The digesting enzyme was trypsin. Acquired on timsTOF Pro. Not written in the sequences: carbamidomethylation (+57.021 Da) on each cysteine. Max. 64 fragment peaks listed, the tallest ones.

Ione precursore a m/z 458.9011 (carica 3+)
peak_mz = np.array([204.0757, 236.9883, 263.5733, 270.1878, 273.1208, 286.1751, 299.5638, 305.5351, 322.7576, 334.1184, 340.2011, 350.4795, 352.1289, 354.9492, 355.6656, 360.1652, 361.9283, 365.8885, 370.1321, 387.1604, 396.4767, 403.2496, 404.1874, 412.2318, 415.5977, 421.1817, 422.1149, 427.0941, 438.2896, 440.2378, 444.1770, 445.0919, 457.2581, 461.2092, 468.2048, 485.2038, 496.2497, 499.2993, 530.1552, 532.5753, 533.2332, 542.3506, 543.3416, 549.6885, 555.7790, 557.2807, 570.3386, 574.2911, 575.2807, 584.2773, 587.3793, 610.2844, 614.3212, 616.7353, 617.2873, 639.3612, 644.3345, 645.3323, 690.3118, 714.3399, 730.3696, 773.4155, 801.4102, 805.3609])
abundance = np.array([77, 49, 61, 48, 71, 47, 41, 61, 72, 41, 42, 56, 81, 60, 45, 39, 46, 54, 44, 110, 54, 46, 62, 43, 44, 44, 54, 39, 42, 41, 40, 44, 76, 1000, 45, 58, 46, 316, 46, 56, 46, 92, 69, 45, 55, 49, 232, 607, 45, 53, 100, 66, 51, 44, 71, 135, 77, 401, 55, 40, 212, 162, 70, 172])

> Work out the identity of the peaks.
404.1874 -> y3, 461.2092 -> y4, 574.2911 -> y5, 645.3323 -> y6, 805.3609 -> y7, 499.2993 -> b4, 570.3386 -> b5, 730.3696 -> b6, 801.4102 -> b7, 273.1208 -> y2-NH3, 387.1604 -> y3-NH3, 773.4155 -> a7

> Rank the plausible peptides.
KAWLACAIGNDR (confidence 99%)

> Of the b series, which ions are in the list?
b4, b5, b6 and b7.

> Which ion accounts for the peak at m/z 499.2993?
The peak at m/z 499.2993 is the ion b4, which here means the first 4 residues (KAWL), charge 1+.

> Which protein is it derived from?
Acetyltransferase, GNAT family (CCNA_00859, A0A0H3C7Z7), residues 238 to 249.